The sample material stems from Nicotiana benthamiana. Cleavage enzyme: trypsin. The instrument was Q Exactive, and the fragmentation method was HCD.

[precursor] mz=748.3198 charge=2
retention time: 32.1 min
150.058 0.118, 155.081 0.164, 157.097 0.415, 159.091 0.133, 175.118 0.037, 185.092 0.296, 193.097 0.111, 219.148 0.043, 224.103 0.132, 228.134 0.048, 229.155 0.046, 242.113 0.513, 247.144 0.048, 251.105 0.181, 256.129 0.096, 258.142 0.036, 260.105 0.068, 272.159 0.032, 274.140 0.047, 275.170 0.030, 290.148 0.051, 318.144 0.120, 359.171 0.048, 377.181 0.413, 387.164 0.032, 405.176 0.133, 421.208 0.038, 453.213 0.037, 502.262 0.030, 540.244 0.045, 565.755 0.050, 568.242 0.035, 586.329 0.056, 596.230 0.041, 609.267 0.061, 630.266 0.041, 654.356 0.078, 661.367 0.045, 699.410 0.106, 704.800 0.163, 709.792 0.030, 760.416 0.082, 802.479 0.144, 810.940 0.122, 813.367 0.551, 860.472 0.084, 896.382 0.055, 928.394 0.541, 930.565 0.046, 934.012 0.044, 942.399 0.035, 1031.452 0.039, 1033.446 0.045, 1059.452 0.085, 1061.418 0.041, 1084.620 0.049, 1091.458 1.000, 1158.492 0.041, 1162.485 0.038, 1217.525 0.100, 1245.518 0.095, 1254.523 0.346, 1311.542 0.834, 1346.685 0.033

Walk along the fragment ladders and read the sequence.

With a charge of 2+, the precursor at m/z 748.3198 amounts to 1494.625 Da as a neutral molecule.

y ions read from the C-terminal end; the starting point is water plus a proton (19.018):
y1 150.058: +131.040 = M
y2 251.105: +101.047 = T
y ion 813.367: +562.262 = an unassigned stretch
y ion 928.394: +115.027 = D
y ion 1091.458: +163.064 = Y
y ion 1254.523: +163.065 = Y
y ion 1311.542: +57.019 = G
From the final y ion to the whole peptide (MH+): 184.09 = a gap that may be P + S (this step gives no order)

Take a proton (1.007) as the start and read the b series from the N-terminus:
b2 185.092: +184.085 = a gap that may be P + S (this step gives no order)
b3 242.113: +57.021 = G
b4 405.176: +163.063 = Y
b5 568.242: +163.066 = Y
b ion 896.382: +328.140 = an unassigned stretch
b ion 1059.452: +163.070 = Y
b ion 1245.518: +186.066 = W
(MH+ - H2O) less the final b ion: 232.10 = a gap that may be M + T (this step gives no order)

From b 896.382, y 813.367 and the neutral mass: 213.11 = a gap that may be G + R, or N + V (this step gives no order)

Putting the steps together: [184.085]GYYD[213.11]YWTM. This is not a full sequence.

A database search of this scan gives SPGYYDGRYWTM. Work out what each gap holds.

184.085: SP, 184.085 by calculation
213.11: GR, 213.123 by calculation
Whole peptide: calculated 1494.624 Da, measured 1494.625.

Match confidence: near certain
Peak identities: y1 (150.058); y2 (251.105); y6 (813.367); y7 (928.394); y8 (1091.458); y9 (1254.523); y10 (1311.542); y11++ (704.800); b2 (185.092); b3 (242.113); b4 (405.176); b5 (568.242); b8 (896.382); b9 (1059.452); b10 (1245.518); b3-H2O (224.103); b4-H2O (387.164); a2 (157.097); a4 (377.181); a5 (540.244); a9 (1031.452); int. PG (155.081); int. PGY (318.144); int. PGYYD (596.230); imm. W (159.091)